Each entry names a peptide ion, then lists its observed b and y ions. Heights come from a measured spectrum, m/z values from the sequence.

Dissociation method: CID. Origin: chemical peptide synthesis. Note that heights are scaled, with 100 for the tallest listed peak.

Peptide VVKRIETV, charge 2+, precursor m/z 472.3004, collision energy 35
199.144	11	b2
219.134	13	y2
348.177	2	y3
363.237	7	b6^2
373.232	37	y6^2
413.761	33	b7^2
422.766	100	y7^2
483.340	5	b4
596.424	5	b5
617.362	14	y5
725.467	23	b6
745.457	57	y6
826.515	2	b7
844.525	7	y7

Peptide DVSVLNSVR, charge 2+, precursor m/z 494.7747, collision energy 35
175.119	8	y1
215.103	32	b2
274.187	6	y2
302.135	10	b3
361.219	10	y3
387.727	23	y7^2
401.203	19	b4
437.261	4	y8^2
475.262	45	y4
514.287	18	b5
588.346	74	y5
628.330	5	b6
687.415	18	y6
715.362	4	b7
774.447	100	y7
814.430	4	b8

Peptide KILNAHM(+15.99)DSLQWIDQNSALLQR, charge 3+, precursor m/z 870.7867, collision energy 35
303.178	8	y2
355.270	1	b3
412.726	1	b7^2
416.262	21	y3
465.262	1	y8^2
469.313	2	b4
470.239	2	b8^2
513.755	3	b9^2
522.775	2	y9^2
529.346	21	y4
540.350	3	b5
570.298	7	b10^2
579.317	4	y10^2
600.383	18	y5
634.327	36	b11^2
672.357	10	y11^2
677.409	6	b6
687.415	26	y6
727.366	80	b12^2
736.386	4	y12^2
783.909	100	b13^2
792.928	4	y13^2
801.458	26	y7
824.445	7	b7
836.444	7	y14^2
841.422	53	b14^2
893.958	2	y15^2
905.451	21	b15^2
929.516	24	y8
939.472	9	b8
962.473	25	b16^2
967.475	3	y16^2
1005.989	18	b17^2
1026.504	9	b9
1036.005	6	y17^2
1041.507	31	b18^2
1044.543	84	y9
1071.523	4	y18^2
1098.049	52	b19^2
1128.545	5	y19^2
1139.588	14	b10
1154.591	35	b20^2
1157.627	35	y10
1185.087	7	y20^2
1218.621	24	b21^2
1241.629	8	y21^2
1267.646	12	b11
1343.707	16	y11
1453.726	2	b12
1471.765	2	y12
1566.810	3	b13

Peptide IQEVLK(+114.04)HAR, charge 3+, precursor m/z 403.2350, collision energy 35
175.119	3	y1
242.150	13	b2
246.156	2	y2
313.180	2	y4^2
369.722	6	y5^2
371.193	2	b3
383.215	5	y3
419.256	9	y6^2
483.778	100	y7^2
547.807	28	y8^2
625.353	1	y4

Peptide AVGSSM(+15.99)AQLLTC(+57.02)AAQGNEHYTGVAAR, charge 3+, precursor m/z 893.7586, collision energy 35
315.166	2	b4
317.193	3	y3
416.262	2	y4
437.730	7	y8^2
473.283	5	y5
502.251	2	y9^2
549.234	3	b6
559.273	3	y10^2
574.331	7	y6
587.784	11	y11^2
620.271	4	b7
651.813	4	y12^2
687.331	19	y13^2
722.850	21	y14^2
737.394	8	y7
748.329	7	b8
802.865	40	y15^2
853.389	100	y16^2
861.413	16	b9
874.453	9	y8
909.931	75	y17^2
966.473	66	y18^2
974.498	12	b10
1003.496	8	y9
1030.503	52	y19^2
1066.021	61	y20^2
1075.545	4	b11
1103.996	2	b21^2
1117.538	4	y10
1132.507	2	b22^2
1139.539	30	y21^2
1174.560	12	y11
1182.041	2	b23^2
1183.055	43	y22^2
1217.560	4	b24^2
1226.571	10	y23^2
1235.576	2	b12
1255.082	54	y24^2
1302.619	3	y12
1306.613	2	b13
1373.656	3	y13
1377.650	2	b14
1444.693	2	y14
1505.709	2	b15